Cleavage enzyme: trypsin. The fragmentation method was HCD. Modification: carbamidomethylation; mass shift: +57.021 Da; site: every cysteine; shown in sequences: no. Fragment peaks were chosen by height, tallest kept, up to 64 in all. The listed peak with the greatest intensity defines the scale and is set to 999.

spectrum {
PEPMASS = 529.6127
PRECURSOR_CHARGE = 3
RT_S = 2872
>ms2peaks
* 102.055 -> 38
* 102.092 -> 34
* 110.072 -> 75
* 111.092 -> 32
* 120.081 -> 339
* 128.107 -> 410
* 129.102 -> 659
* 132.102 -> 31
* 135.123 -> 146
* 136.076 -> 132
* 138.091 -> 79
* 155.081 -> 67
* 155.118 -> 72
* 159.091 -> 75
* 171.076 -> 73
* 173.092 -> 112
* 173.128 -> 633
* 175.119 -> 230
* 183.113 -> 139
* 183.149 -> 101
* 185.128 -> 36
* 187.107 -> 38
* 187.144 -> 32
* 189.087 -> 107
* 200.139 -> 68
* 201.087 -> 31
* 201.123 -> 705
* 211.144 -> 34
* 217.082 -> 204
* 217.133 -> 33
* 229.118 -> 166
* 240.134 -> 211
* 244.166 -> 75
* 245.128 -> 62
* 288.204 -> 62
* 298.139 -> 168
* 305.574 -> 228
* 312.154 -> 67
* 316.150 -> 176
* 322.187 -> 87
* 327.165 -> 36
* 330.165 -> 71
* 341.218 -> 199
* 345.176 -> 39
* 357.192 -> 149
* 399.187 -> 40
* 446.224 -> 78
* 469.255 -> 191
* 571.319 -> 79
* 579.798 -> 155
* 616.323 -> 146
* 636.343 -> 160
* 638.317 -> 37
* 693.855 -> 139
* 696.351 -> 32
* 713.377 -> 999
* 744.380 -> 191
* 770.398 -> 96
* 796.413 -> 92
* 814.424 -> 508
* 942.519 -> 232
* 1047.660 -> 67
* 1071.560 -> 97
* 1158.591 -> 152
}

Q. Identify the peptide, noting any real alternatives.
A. VTDLSEKTPFFFR (0.99)

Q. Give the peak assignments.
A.
imm E	102.055
imm F	120.081
a2	173.128
y1	175.119
b2-H2O	183.113
int. TD-CO	189.087
b2	201.123
int. TD	217.082
int. PF-CO	217.133
int. DL	229.118
int. PF	245.128
b3-H2O	298.139
int. TDL-H2O	312.154
b3	316.150
y2	322.187
int. SEK-H2O	327.165
int. TDL	330.165
int. SEK	345.176
y5++	357.192
int. SEKT	446.224
y3	469.255
y9++	579.798
y4	616.323
y10++	636.343
y11++	693.855
y5-NH3	696.351
y5	713.377
y12++	744.380
y6-H2O	796.413
y6	814.424
y7	942.519
y8	1071.560
y9	1158.591

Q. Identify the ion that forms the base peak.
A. The signal at m/z 713.377 corresponds to y5, namely the last 5 residues (PFFFR), charge 1+.

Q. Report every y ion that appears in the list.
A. y1, y2, y3, y4, y5, y6, y7, y8, y9, y10, y11 and y12.

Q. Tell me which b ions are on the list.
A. b2 and b3.

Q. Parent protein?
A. Titin (Ttn, A2ASS6), residues 29215 to 29227.